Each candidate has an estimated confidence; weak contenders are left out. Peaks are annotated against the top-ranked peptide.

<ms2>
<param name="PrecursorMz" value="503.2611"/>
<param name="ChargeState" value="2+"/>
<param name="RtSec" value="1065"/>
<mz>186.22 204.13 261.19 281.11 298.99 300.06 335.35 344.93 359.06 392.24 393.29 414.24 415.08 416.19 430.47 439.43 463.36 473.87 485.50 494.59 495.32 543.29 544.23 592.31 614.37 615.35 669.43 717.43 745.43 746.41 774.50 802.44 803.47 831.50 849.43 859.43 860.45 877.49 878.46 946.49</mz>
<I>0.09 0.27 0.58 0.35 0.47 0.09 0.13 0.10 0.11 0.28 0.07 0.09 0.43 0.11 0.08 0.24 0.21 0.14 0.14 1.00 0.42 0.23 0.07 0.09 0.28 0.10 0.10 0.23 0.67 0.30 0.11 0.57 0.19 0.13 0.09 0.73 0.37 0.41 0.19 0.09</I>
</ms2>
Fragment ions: 204.13 is y2 +GK; 261.19 is y3 +G; 392.24 is y4 +M; 463.36 is y5 +A; 592.31 is y6 +E; 849.43 is y8 +KE; 414.24 is b3 +RKE; 543.29 is b4 +E; 614.37 is b5 +A; 745.43 is b6 +M; 802.44 is b7 +G; 859.43 is b8 +G; 430.47 is b8++; 186.22 is y2-H2O; 717.43 is a6; 831.50 is a8 or y8-H2O; 494.59 is parent-H2O++; 393.29 is y4 isotope; 544.23 is b4 isotope; 615.35 is b5 isotope; 746.41 is b6 isotope; 803.47 is b7 isotope; 860.45 is b8 isotope
Leading candidate: RKEEAMGGK [very high]
Mods: none; Formula: C40H72N14O14S; Matched intensity: 65%; Backbone bonds with an ion: 7 of 8; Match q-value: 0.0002; Order not fixed by the main ion series: K2-E3

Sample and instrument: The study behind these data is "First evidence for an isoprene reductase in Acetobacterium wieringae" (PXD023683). Sample details: organism: enrichment culture (Acetobacterium wieringae and Comamonas sp.); material: cells; medium: H2/bicarbonate minimal medium; treatment: no isoprene; time: 10 days. Enzyme used for proteolysis: trypsin. Spectra were recorded on Orbitrap Fusion Lumos using HCD fragmentation. Fragments were measured at unit resolution, so match them within 0.5 m/z.